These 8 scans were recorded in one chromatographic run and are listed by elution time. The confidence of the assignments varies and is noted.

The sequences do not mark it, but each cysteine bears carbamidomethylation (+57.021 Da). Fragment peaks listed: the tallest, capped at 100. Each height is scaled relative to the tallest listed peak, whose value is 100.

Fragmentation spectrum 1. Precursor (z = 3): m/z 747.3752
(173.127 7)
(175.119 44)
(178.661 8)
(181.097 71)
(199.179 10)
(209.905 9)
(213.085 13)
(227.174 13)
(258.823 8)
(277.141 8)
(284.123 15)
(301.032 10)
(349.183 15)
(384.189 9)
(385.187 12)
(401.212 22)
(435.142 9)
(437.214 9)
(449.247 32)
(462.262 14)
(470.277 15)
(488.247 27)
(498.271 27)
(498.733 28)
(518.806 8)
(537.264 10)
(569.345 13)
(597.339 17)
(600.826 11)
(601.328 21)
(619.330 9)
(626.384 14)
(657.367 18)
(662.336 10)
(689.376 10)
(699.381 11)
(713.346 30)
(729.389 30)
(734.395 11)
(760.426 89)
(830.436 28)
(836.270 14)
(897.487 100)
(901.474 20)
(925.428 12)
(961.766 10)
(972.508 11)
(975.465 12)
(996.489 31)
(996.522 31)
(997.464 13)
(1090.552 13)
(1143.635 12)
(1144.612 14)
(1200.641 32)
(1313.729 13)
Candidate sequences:
  TPSPSSGVPDAVATAATGALSPER isolated at M+1 - 90%
Backbone bonds with an ion: 10 of 23
Order not shown by the fragments: T1-V8, P9-D10, A11-T14, G18-A19, P22-E23
Interpreted peaks:
b2-H2O 181.097
y1 175.119
y7 729.389
b8 713.346
y8 830.436
y4 488.247
y3 401.212
y5 601.328
y9 901.474
internal-PDA 284.123
b10 925.428
y10 972.508
y3-NH3 384.189

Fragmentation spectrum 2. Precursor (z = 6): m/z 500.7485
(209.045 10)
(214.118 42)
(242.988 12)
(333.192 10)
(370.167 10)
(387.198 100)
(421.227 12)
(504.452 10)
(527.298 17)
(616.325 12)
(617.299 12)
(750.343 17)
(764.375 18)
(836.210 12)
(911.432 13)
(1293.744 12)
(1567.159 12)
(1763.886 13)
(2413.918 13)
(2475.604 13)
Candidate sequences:
  AVVNVWGKPPYHHSEFTHFFVMPDR isolated at M+2 - 60%
Interpreted peaks:
y3 387.198
internal-VN 214.118
y6 764.375
y7 911.432
y5 617.299
y3-NH3 370.167

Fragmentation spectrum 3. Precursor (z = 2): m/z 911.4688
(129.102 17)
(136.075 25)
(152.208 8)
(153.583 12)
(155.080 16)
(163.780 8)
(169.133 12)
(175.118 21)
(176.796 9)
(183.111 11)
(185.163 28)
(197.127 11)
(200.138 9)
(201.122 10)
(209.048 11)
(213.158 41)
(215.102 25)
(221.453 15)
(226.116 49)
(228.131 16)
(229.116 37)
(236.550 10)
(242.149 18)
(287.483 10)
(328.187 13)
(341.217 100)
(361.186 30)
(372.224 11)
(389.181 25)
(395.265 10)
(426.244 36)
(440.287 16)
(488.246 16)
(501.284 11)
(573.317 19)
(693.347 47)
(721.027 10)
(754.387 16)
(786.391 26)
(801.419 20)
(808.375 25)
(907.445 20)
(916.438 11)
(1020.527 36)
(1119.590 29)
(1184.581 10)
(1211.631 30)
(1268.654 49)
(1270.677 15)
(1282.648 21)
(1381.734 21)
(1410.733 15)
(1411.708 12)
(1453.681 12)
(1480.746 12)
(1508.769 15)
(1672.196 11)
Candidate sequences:
  VDVPGAYVLVDHSFFR isolated at M+1 - 99%
Backbone bonds with an ion: 10 of 15
Order not shown by the fragments: V1-D2, G5-A6, H12-F15
Interpreted peaks:
internal-PGA 226.116
y5 693.347
y8 1020.527
y9 1119.590
y6 808.375
Y immonium 136.075
internal-PGAY 389.181
b2 215.102
y10 1282.648
y1 175.118
y7 907.445
b8 801.419
y13++ 754.387
y12 1410.733
internal-LVD 328.187

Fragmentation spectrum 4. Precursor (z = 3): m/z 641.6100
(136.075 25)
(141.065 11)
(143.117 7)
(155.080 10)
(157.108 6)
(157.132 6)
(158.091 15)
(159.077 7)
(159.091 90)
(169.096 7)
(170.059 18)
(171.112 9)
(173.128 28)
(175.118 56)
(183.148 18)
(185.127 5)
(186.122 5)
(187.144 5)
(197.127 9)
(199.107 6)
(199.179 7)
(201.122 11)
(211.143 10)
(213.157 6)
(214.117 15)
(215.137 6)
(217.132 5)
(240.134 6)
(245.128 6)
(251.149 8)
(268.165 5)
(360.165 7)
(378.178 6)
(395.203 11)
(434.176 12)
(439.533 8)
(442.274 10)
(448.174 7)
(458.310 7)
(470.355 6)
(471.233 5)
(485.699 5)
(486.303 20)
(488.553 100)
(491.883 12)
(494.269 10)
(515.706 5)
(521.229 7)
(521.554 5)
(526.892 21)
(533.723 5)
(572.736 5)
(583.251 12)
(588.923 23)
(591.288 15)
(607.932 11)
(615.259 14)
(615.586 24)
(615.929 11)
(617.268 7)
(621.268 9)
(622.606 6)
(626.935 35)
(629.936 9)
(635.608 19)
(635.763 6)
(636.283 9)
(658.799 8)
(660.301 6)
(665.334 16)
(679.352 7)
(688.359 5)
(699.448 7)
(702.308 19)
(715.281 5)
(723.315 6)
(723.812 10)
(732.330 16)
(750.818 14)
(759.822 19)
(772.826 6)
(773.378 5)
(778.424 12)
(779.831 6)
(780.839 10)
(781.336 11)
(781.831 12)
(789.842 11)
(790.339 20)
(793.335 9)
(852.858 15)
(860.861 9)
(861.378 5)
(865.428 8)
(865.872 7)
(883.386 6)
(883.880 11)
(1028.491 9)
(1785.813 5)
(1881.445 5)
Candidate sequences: unassigned

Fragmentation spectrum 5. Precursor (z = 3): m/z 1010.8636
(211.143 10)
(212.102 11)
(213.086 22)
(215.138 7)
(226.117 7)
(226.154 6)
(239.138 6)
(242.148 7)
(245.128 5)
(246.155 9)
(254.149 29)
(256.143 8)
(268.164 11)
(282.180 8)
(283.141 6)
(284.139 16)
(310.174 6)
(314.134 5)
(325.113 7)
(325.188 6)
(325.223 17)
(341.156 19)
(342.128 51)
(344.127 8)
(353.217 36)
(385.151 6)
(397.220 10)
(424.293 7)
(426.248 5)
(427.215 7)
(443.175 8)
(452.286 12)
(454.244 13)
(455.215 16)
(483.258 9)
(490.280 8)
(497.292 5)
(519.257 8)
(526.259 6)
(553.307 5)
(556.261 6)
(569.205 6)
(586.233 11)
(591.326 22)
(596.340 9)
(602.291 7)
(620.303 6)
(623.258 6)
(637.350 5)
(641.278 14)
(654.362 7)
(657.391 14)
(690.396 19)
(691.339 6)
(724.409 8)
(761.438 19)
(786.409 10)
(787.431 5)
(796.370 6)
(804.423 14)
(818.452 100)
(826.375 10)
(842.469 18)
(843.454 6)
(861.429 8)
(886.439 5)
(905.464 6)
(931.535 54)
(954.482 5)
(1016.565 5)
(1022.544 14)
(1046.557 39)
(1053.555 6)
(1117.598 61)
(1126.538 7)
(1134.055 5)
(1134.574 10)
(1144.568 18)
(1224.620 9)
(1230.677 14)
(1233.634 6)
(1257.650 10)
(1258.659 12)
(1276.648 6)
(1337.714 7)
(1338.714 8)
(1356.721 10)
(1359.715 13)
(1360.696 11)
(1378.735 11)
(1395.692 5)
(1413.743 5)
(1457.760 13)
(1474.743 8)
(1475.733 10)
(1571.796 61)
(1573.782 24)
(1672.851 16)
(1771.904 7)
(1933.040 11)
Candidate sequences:
  GKDFATALGPWLVTPDEIADLGAVTMIAR isolated at M+2 - 99%
Backbone bonds with an ion: 20 of 28
Order not shown by the fragments: G1-A5, G9-W11, M26-I27, A28-R29
Interpreted peaks:
y8 818.452
y11 1117.598
y15 1571.796
y9 931.535
internal-PDE 342.128
y10 1046.557
internal-PD 213.086
y5 591.326
internal-GPW 341.156
y7 761.438
y6 690.396
b11 1144.568
internal-PW 284.139
y16 1672.851
internal-PDEI 455.215
y12 1230.677
b8 804.423
internal-PDEIAD 641.278
internal-LGPW 454.244
b14 1457.760
y13 1359.715
b12 isotope 1258.659
internal-LGP 268.164
b22++ 1134.574
b13 1356.721
b12 1257.650
internal-PWL 397.220
y15++ 786.409
y2 246.155
b13-H2O 1338.714
internal-PW-CO 256.143
internal-TPDE 443.175
b5 519.257
y14 1474.743
y4 490.280
y17 1771.904
b6-H2O 602.291
internal-ALG 242.148
b6 620.303
b7 691.339
b3-H2O 283.141
internal-TPD 314.134
internal-MI 245.128
y27-NH3++ 1413.743

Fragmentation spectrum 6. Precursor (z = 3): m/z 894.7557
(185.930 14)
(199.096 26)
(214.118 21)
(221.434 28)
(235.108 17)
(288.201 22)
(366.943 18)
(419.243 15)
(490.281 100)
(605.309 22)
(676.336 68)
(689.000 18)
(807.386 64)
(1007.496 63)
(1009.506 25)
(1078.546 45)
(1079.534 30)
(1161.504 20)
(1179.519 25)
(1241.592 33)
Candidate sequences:
  GVGAFDVAASCSGFLYALSMADAMIR isolated at M+2 - 90%
Backbone bonds with an ion: 11 of 25
Order not shown by the fragments: G1-G3, A4-G13, F14-L15, L18-S19, I25-R26
Interpreted peaks:
y4 490.281
y6 676.336
y7 807.386
y9 1007.496
y10 1078.546
y11 1241.592
b13 1179.519
y5 605.309
y2 288.201
b3 214.118
b13-H2O 1161.504
internal-YA 235.108
y3 419.243

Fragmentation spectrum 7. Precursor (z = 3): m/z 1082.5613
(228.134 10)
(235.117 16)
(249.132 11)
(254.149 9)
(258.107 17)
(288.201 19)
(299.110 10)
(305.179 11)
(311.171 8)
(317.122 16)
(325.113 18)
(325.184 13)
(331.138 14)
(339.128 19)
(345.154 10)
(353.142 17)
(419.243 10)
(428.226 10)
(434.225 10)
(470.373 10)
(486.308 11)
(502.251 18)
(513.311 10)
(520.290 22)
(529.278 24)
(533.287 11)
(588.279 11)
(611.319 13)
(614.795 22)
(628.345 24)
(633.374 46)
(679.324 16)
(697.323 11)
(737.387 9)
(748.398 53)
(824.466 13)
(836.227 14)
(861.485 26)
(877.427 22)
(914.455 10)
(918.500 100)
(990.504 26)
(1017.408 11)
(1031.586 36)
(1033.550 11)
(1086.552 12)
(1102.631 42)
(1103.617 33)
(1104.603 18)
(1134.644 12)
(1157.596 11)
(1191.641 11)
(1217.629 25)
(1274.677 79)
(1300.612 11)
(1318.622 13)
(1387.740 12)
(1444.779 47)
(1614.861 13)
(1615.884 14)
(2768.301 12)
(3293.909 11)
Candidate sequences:
  ALVNMVMNSNTAALAEGLGLGDALGLDLTMLR isolated at M+1 - 85%
Backbone bonds with an ion: 15 of 31
Order not shown by the fragments: A1-M5, M7-E16, G17-L18, G21-D22, L31-R32
Interpreted peaks:
y8 918.500
y12 1274.677
y6 748.398
y14 1444.779
y5 633.374
y10 1102.631
y9 1031.586
y7 861.485
b6 628.345
b5 529.278
y4 520.290
y2 288.201
internal-AEG 258.107
b6-NH3 611.319
y16 1614.861
y13 1387.740
b13-NH3 1300.612
y3 419.243
internal-GLG 228.134

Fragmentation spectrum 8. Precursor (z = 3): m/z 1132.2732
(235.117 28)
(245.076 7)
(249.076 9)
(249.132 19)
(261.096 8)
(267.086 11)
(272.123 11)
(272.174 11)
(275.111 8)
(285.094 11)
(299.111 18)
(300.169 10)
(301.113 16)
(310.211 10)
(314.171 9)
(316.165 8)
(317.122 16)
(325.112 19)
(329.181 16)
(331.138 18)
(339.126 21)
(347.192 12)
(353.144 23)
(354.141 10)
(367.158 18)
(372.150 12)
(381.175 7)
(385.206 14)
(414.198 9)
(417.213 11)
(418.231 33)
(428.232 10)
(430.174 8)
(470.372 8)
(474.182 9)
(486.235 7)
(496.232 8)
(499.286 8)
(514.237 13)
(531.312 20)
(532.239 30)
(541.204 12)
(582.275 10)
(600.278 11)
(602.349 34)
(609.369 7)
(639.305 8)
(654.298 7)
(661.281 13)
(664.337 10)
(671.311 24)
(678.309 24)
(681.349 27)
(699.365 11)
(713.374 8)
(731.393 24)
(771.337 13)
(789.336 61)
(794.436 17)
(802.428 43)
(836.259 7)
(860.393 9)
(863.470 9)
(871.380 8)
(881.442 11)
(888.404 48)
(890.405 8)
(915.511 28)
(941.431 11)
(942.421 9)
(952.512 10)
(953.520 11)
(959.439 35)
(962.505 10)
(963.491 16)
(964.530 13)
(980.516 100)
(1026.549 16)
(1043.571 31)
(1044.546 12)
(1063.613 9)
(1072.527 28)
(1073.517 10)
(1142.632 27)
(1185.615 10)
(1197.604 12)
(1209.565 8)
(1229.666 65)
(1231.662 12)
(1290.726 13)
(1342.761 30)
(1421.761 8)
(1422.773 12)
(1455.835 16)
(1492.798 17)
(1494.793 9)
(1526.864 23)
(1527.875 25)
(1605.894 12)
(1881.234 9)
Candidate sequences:
  WIQGDAPLVPAFTDEQVALLSVQLAEALAEAK isolated at M+1 - 90%
Backbone bonds with an ion: 19 of 31
Order not shown by the fragments: W1-I2, G4-D5, P7-L8, P10-V17, E30-K32
Interpreted peaks:
b9 980.516
y12 1229.666
y8 802.428
y6 602.349
y4 418.231
y10 1043.571
internal-PAFTD 532.239
y13 1342.761
y9 915.511
y11 1142.632
y15 isotope 1527.875
y7 731.393
b6 671.311
y15 1526.864
y5 531.312
y3-H2O 329.181
internal-QGD 301.113
y14 1455.835
y10-NH3 1026.549
b9-NH3 963.491
internal-LAEA 385.206
internal-PAFTDE 661.281
internal-QGDA 372.150
y3 347.192
b8 881.442
a2 272.174
b5 600.278
internal-AEA 272.123
internal-PAFT 417.213
b9-H2O 962.505
internal-PLV 310.211
b5-H2O 582.275
b3 428.232
b2 300.169
internal-LAE 314.171
internal-TDEQ 474.182
internal-IQGD 414.198
y7-H2O 713.374
internal-PAF 316.165
b6-NH3 654.298

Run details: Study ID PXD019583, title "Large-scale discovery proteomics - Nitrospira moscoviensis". Material from Nitrospira moscoviensis was analysed. Sample details: run type: fraction series; strain: M-1; genome: NZ_CP011801.1; material: cells; medium: NOB mineral salts medium with nitrite; setting: membrane bioreactor, steady state; extract: soluble protein fraction, high pH reversed-phase fractionated; fraction: high pH fraction 8. The protein sample was treated with trypsin for digestion. Spectra were acquired on Q Exactive.